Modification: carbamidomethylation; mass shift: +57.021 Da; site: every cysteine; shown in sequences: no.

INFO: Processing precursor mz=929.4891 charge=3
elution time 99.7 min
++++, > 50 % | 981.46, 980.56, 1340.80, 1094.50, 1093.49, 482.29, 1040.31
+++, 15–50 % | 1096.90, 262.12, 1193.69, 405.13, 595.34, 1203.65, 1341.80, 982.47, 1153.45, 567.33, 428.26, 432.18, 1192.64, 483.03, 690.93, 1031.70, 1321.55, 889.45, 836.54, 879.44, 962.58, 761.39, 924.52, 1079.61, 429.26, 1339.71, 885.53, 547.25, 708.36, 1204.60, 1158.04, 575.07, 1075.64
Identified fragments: y2 +DK 262.12 | y4 +AV 432.18 | y5 +D 547.25 | y7 +DV 761.39 | y8 +K 889.45 | y11 +DAQ 1203.65 | y19++ 1040.31 | y20++ +L 1096.90 | y21++ +L 1153.45 | b4 482.29 | b5 +L 595.34 | b6 +L 708.36 | b7 +Q 836.54 | b16++ 885.53 | y11 13C 1204.60
Putative peptide: ELKE(-h2o)LLQTELSGFLDAQKDVDAVDK 20%; or E(-h2o)LKELLQTELSGFLDAQKDVDAVDK 15%
The peaks do not settle the modification site.
Neutral mass: 2785.445 Da

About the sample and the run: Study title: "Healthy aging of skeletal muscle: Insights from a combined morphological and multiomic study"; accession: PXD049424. The sample was obtained from Homo sapiens. Sample conditions: material: skeletal muscle biopsy; clinical group: healthy (no neuromuscular disorder); extract: whole tissue protein lysate, tryptic digest. Digestion: trypsin. Peptides were fragmented with HCD and the spectra were recorded on Orbitrap Fusion Lumos. MS2 resolution: low (0.5 m/z tolerance).